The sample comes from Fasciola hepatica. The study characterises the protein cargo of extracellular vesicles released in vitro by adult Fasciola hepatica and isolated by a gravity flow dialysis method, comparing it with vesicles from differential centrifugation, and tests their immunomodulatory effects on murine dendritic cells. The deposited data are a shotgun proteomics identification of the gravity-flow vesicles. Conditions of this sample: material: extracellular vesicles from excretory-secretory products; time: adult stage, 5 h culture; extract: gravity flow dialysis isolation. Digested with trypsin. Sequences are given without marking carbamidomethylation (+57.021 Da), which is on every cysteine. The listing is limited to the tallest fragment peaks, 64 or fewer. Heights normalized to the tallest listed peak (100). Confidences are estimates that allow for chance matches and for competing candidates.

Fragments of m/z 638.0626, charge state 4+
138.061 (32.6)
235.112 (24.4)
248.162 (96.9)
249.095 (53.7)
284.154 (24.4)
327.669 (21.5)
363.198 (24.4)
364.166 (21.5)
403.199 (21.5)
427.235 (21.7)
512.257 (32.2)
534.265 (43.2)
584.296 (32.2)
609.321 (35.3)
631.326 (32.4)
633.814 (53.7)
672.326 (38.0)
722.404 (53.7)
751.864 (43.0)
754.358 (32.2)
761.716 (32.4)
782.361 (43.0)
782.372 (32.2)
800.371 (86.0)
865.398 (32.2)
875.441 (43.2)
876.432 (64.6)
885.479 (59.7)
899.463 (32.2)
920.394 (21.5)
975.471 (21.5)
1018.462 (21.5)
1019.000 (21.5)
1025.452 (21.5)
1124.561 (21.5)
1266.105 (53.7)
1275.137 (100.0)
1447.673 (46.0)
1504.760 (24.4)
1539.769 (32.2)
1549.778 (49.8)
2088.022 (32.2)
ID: EHLGPHEPLDDSVTHYLFVDTK
Probability correct: 90%
Formula: C115H169N29O37; Precursor error: -0.8 ppm; Share of listed intensity explained: 39%; Backbone bonds with an ion: 8 of 21; Source protein: Transient receptor potential cation channel subfamily M member 2 (D915_001139, A0A4E0RJQ9); Protein's organism: Fasciola hepatica; Precursor neutral mass: 2548.221 Da; Order taken from the database: E1-H2, L3-P5, H6-E7, P8-H15, V19-D20, T21-K22
Fragment matches:
248.16 → y2
249.10 → b2-H2O
534.27 → b5
609.32 → y5
633.81 → precursor-NH3++++
722.40 → y6
761.72 → y20+++
782.36 → b7-H2O
800.37 → b7
875.44 → y15++
885.48 → y7
2088.02 → b18